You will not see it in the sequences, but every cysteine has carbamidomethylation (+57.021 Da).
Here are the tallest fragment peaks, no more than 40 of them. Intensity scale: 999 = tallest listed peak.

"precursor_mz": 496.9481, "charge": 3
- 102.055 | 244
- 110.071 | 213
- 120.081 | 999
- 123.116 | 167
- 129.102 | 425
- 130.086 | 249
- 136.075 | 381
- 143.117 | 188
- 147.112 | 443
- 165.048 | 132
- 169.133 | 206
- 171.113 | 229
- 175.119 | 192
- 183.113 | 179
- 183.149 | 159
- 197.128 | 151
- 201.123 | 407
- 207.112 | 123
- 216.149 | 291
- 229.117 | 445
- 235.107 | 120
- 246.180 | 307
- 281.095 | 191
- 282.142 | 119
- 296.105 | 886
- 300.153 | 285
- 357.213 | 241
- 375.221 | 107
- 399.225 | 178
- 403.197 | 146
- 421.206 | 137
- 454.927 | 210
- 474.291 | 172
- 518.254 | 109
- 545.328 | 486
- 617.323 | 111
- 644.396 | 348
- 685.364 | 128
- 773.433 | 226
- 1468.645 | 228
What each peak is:
ion	m/z
E immonium	102.055
F immonium	120.081
y1-H2O	129.102
y1-NH3	130.086
internal VA-CO	143.117
y1	147.112
internal PV-CO	169.133
internal VA	171.113
internal PV	197.128
internal VE-CO	201.123
a2	207.112
internal VE	229.117
b2	235.107
y2	246.180
internal EVA-H2O	282.142
internal EVA	300.153
y3-H2O	357.213
y3	375.221
internal VEVA	399.225
b4-H2O	403.197
b4	421.206
y4	474.291
b5	518.254
y5	545.328
b6	617.323
y6	644.396
y7	773.433
Rank 1: FSVSPVVEVAVEVK [secure]
Formula: C69H113N15O21 | Cleavages seen: 11 of 13 | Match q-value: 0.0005 | From protein: Elongation factor 2 (DASC09_040460, A0AAV5QQ82) | Location: 483-496

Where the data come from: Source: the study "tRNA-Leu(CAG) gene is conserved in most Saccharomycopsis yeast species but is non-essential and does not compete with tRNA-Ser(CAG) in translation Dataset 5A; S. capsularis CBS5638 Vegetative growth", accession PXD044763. The sample was sourced from Saccharomycopsis capsularis. Sample details: strain: CBS5638; material: cells; time: 3 days (vegetative growth); medium: YPD agar. The proteins were cleaved with trypsin. Mass spectrometer: Q Exactive. Multiply charged fragments may be listed at their singly charged m/z, since the data were charge-deconvoluted.